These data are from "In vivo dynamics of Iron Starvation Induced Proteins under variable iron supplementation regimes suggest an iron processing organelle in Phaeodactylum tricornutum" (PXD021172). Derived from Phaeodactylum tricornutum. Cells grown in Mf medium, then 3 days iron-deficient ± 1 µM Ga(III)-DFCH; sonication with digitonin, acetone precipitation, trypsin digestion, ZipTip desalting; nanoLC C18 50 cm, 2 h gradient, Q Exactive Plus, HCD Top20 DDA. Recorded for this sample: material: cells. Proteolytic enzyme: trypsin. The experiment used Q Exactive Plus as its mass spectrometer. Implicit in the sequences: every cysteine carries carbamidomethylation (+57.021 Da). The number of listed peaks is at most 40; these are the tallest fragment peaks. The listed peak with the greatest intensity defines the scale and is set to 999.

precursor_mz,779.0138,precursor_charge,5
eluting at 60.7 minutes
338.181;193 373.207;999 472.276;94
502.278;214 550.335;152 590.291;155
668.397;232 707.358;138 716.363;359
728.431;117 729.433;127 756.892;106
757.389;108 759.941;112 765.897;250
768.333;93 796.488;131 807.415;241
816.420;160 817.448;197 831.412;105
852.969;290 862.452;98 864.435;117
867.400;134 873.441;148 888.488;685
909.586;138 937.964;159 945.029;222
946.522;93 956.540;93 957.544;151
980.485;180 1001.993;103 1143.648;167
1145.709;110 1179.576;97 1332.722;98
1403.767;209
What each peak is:
338.181: b3
373.207: y3
472.276: y4
550.335: b5
668.397: y6
707.358: b13-H2O^2
716.363: b13^2
756.892: b14-H2O^2
757.389: b14-NH3^2
759.941: y13^2
765.897: b14^2
796.488: y7
807.415: b15-H2O^2
816.420: b15^2
817.448: y14^2
852.969: y15^2
864.435: b16-H2O^2
873.441: b16^2
888.488: y16^2
937.964: b17^2
945.029: y17^2
1001.993: b18^2
1145.709: y10
Candidate peptides: {"VHTIVISTQHAEDVTNEQIAADLMEHVIKPVVPEK": 0.99}
Monoisotopic mass: 3890.0248 Da
Explained intensity: 70%
Protein: S-adenosylmethionine synthase (PHATRDRAFT_bd913, B7S466)
Protein positions: 187-221
Precursor neutral mass: 3890.033 Da
Order taken from the database: V1-T3, I4-V5, I6-D13, L23-E25, H26-I28, P30-V31, P33-K35